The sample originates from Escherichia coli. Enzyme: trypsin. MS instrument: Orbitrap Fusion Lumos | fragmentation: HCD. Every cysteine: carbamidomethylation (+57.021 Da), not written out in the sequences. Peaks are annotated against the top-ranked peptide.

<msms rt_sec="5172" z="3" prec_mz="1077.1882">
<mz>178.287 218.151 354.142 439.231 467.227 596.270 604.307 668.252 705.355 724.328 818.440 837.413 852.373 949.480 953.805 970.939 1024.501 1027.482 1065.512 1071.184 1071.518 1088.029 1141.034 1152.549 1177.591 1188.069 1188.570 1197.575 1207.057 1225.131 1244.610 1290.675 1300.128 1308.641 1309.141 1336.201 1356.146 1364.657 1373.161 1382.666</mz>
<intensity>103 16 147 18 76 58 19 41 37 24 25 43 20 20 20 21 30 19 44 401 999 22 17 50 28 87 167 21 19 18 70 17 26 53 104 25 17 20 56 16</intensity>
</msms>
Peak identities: y5 at 604.307; y6 +T at 705.355; y7 +L at 818.440; y8 +M at 949.480; y10 +VE at 1177.591; y11 +L at 1290.675; b22^2+ at 1141.034; prec-H2O^3+ at 1071.184; prec-H2O^3+ M+1 at 1071.518
Matches: {"FAGSNPAAFHAEDGSGYLFLVEMLTDLNSR": "about even"}